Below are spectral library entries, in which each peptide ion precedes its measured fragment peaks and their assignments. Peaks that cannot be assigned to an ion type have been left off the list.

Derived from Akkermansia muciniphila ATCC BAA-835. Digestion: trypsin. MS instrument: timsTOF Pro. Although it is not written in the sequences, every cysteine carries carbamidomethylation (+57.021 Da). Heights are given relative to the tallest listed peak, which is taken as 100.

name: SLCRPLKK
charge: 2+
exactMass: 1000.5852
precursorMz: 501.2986
peaks:
  275.207: 1.4  # y2
  392.729: 1.7  # y6-NH3^2
  485.342: 2.1  # y4
  492.294: 5.6  # precursor-H2O^2
  517.255: 3.3  # b4
  614.302: 2.1  # b5
  641.452: 3.3  # y5
  699.394: 4.6  # a6
  727.385: 9.5  # b6
  801.471: 12.4  # y6
  855.482: 15.5  # b7
  1001.591: 100.0  # precursor
P(correct): 0.99

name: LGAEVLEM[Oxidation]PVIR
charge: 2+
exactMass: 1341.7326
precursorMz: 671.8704
peaks:
  242.148: 13.6  # b3
  357.175: 13.1  # internal GAEV
  371.190: 30.7  # b4
  442.265: 15.5  # a5
  452.246: 6.8  # b5-H2O
  470.260: 47.9  # b5
  484.323: 42.4  # y4
  486.779: 8.1  # y8^2
  567.357: 4.6  # y5-CH4SO
  631.357: 22.1  # y5
  639.870: 9.7  # precursor-CH4SO^2
  662.860: 8.0  # precursor-H2O^2
  696.399: 10.6  # y6-CH4SO
  712.378: 4.9  # b7
  760.400: 50.8  # y6
  795.424: 3.5  # b8-CH4SO
  809.480: 10.5  # y7-CH4SO
  859.420: 5.6  # b8
  873.484: 61.2  # y7
  908.556: 4.1  # y8-CH4SO
  972.553: 18.8  # y8
  1229.648: 6.0  # y11
  1342.734: 100.0  # precursor
P(correct): 0.99